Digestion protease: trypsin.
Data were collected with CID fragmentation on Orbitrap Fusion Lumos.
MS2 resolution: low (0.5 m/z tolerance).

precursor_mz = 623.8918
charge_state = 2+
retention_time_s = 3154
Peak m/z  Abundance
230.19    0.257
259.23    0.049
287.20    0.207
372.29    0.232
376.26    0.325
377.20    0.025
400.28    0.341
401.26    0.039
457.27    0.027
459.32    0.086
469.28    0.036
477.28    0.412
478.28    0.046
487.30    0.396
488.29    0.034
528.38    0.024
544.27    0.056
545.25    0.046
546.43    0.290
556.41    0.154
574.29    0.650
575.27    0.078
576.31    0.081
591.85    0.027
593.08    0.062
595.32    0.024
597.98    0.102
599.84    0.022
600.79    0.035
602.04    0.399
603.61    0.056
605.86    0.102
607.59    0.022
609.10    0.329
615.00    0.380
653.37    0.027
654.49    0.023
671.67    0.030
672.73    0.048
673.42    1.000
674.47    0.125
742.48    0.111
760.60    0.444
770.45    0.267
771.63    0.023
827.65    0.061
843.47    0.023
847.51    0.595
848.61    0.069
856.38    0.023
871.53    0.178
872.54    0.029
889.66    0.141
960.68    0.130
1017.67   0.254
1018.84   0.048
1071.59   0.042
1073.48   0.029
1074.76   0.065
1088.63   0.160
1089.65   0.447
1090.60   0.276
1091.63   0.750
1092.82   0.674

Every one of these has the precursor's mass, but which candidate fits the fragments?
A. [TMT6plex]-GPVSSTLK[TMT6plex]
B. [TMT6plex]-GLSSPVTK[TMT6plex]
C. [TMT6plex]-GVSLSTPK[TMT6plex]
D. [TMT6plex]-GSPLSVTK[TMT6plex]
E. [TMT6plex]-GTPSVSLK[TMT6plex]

Option B. Matched fragment ions of the b and y series: 4 for A, 14 for B, 6 for C, 8 for D and 6 for E.

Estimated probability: 0.99
Matched peaks:
- a1, 259.23
- b1, 287.20
- a2, 372.29
- y1, 376.26
- y1 M+1, 377.20
- b2, 400.28
- b2 M+1, 401.26
- a3 or y2-H2O, 459.32
- b3-H2O, 469.28
- y2, 477.28
- y2 M+1, 478.28
- b3, 487.30
- b3 M+1, 488.29
- b4-H2O, 556.41
- b4, 574.29
- b4 M+1, 575.27
- y3, 576.31
- parent-H2O^2+, 615.00
- b5-H2O, 653.37
- y4, 673.42
- y4 M+1, 674.47
- y5-H2O or a6, 742.48
- y5, 760.60
- b6, 770.45
- b6 M+1, 771.63
- a7, 843.47
- y6, 847.51
- y6 M+1, 848.61
- b7, 871.53
- b7 M+1, 872.54
- y7, 960.68